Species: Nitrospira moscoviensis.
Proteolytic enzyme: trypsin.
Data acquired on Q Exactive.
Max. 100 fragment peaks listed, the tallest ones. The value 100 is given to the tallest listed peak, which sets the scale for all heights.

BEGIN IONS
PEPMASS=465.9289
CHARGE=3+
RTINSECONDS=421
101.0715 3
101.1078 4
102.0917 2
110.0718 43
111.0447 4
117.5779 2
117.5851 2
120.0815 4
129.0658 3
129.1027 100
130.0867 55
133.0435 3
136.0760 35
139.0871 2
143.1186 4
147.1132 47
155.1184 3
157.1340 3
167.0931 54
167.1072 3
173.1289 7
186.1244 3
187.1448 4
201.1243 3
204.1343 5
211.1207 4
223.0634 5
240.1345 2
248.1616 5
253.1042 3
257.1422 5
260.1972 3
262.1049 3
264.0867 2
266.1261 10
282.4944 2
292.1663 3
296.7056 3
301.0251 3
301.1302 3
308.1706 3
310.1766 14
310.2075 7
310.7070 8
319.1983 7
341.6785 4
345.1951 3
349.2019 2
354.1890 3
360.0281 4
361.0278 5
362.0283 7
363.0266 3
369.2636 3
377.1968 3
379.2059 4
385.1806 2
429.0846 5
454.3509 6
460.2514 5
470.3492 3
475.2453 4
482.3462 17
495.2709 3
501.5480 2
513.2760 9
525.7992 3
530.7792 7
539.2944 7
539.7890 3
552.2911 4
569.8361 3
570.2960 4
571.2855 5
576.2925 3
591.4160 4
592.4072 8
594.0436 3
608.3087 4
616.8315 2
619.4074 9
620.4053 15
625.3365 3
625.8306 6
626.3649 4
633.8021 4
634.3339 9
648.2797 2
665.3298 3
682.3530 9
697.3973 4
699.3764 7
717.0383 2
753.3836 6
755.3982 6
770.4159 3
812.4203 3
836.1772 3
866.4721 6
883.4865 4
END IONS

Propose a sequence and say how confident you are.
{"KARVEDALH[Carbamidomethyl]ATK": "90%"}

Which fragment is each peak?
147.1132 = y1; 248.1616 = y2; 319.1983 = y3; 513.2760 = y4; 257.1422 = y4++; 626.3649 = y5; 697.3973 = y6; 349.2019 = y6++; 812.4203 = y7; 634.3339 = y11++; 699.3764 = b6; 770.4159 = b7; 883.4865 = b8; 539.2944 = b9++; 625.3365 = b11++; 129.1027 = y1-H2O; 130.0867 = y1-NH3; 495.2709 = y4-H2O; 625.8306 = y11-NH3++; 682.3530 = b6-NH3; 341.6785 = b6-NH3++; 753.3836 = b7-NH3; 377.1968 = b7-NH3++; 866.4721 = b8-NH3; 530.7792 = b9-NH3++; 616.8315 = b11-NH3++; 101.1078 = a1; 460.2514 = prec-NH3+++; 379.2059 = internal ALH[Carbamidomethyl]; 110.0718 = immonium H

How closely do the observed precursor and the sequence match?
From the calculated m/z, 465.9283, an error of +1.3 ppm follows.

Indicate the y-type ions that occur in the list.
y1, y2, y3, y4, y5, y6, y7 and y11.

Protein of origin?
Chaperonin GroEL (groEL, A0A0K2G9S5), residues 392 to 403.

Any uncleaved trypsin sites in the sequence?
2 found, after K1 and R3.